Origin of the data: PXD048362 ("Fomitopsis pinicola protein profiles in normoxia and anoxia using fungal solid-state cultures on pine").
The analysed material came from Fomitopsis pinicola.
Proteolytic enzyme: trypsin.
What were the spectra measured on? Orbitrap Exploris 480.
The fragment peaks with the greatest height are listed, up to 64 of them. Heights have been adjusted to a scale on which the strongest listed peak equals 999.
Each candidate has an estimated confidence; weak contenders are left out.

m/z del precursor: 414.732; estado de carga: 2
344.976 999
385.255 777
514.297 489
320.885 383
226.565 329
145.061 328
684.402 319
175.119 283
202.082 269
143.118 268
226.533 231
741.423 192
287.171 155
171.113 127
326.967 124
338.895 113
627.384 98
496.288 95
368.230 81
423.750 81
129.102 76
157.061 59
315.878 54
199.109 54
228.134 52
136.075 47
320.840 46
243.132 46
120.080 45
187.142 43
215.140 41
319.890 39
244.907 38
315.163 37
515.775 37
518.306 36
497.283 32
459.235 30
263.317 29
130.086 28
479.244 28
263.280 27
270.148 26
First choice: SGGLEPLR
Match probability: 99%
Molecular formula: C35H61N11O12 | Monoisotopic mass: 827.4501 Da | Share of listed intensity explained: 55% | Bond coverage: 6 of 7 | Observed mass: 827.449 Da | Order not shown by the fragments: P6-L7
Fragment matches:
385.255	y3
514.297	y4
145.061	b2
684.402	y6
175.119	y1
202.082	b3
143.118	internal GL-CO
741.423	y7
287.171	a4
171.113	internal GL
627.384	y5
496.288	y4-H2O
368.230	y3-NH3
228.134	internal GGL
243.132	internal LE
215.140	internal LE-CO
315.163	b4